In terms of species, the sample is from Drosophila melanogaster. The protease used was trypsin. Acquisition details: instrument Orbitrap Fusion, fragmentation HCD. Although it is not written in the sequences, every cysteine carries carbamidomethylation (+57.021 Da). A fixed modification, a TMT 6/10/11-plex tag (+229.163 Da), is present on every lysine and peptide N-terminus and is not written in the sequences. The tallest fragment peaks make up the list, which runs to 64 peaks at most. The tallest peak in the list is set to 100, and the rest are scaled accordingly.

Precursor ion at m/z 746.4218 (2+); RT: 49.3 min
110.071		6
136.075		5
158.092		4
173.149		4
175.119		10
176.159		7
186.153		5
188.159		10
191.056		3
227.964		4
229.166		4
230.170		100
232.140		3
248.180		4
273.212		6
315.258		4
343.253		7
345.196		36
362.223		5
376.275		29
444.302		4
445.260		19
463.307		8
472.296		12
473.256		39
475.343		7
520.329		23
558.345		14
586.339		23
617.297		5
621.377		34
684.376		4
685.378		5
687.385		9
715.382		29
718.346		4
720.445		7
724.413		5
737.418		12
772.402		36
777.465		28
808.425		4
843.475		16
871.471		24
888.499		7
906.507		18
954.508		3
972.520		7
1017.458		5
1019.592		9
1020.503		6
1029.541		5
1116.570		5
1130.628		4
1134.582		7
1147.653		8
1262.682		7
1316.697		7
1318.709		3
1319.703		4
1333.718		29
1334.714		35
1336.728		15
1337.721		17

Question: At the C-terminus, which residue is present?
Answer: K, lysine.

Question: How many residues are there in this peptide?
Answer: The peptide is 10 residues long.

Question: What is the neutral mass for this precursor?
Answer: 1490.829 Da = 2 × (m/z − 1.00728).

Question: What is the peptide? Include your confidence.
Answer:
1. DQLEGVTGSK (0.99)

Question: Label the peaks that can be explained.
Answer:
mz,ion
230.170,cleaved tag
345.196,b1
376.275,y1
445.260,a2
463.307,y2
473.256,b2
520.329,y3
558.345,a3
586.339,b3
621.377,y4
687.385,a4
715.382,b4
720.445,y5
737.418,prec-H2O 2+
772.402,b5
777.465,y6
843.475,a6
871.471,b6
888.499,y7-H2O
906.507,y7
954.508,b7-H2O
972.520,b7
1019.592,y8
1029.541,b8
1116.570,b9
1130.628,y9-NH3
1147.653,y9

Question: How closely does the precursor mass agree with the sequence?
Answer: Using the theoretical m/z of 746.4246, one obtains an error of -3.7 ppm.

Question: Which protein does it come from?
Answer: ubiquitinyl hydrolase 1 (Usp10, Q9W0L7), residues 1344 to 1353.

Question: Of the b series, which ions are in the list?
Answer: b1, b2, b3, b4, b5, b6, b7, b8 and b9.

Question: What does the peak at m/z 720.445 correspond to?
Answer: m/z 720.445: y5, the last 5 residues (VTGSK), charge 1+.